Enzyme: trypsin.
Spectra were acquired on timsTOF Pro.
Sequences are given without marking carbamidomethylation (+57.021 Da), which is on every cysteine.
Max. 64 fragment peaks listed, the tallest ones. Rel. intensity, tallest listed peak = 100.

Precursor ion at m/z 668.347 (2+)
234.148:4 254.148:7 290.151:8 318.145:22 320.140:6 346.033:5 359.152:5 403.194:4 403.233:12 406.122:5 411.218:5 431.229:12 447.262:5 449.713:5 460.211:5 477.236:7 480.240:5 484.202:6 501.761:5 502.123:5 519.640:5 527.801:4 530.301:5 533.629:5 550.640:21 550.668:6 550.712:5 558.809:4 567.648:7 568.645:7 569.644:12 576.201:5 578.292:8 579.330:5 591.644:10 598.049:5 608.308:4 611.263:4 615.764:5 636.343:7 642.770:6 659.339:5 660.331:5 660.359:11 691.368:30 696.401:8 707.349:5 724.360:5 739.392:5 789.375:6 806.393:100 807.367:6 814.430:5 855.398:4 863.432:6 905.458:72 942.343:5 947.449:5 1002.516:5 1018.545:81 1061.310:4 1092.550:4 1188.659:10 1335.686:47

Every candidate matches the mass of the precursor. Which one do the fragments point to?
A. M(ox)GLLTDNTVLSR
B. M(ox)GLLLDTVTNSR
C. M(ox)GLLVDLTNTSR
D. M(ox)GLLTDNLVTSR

Result: C, M(ox)GLLVDLTNTSR.

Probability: 0.99
Matched peaks:
| m/z | ion |
|---|---|
| 806.393 | y7 |
| 1018.545 | y9 |
| 905.458 | y8 |
| 1335.686 | p |
| 691.368 | y6 |
| 318.145 | b3 |
| 403.233 | a4 |
| 431.229 | b4 |
| 1188.659 | y11 |
| 290.151 | a3 |
| 578.292 | y5 |
| 636.343 | p-CH4SO 2+ |
| 477.236 | y4 |
| 254.148 | b3-CH4SO |
| 789.375 | y7-NH3 |
| 530.301 | b5 |
| 659.339 | p-H2O 2+ |
| 460.211 | y4-NH3 |